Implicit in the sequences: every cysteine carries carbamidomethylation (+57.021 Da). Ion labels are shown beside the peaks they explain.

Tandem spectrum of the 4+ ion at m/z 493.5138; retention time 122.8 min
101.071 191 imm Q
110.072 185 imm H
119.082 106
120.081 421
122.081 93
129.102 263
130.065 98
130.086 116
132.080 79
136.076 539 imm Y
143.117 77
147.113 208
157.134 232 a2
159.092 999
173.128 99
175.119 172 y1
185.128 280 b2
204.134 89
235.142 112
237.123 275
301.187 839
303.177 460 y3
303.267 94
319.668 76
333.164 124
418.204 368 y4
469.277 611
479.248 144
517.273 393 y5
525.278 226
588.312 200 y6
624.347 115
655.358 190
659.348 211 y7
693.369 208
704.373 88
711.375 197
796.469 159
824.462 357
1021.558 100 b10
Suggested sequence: LASTLVHLGEYQAAVDGAR
Estimated probability: 0.90
Other candidates: -
Theoretical neutral mass: 1970.0221 Da
Precursor mass error: +2.0 ppm
Cleavages seen: 8 of 18
From protein: Clathrin heavy chain 1 (CLTC, Q00610)
Position in protein: 1227-1245
Taxon: Homo sapiens
Observed mass: 1970.026 Da
Order not shown by the fragments: L1-A2, S3-E10, Y11-Q12, G17-A18

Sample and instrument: Source species: Homo sapiens. Sample details: material: brain tissue; clinical group: control. Peptides were generated by digestion with trypsin. MS/MS on Q Exactive HF, fragmentation by HCD.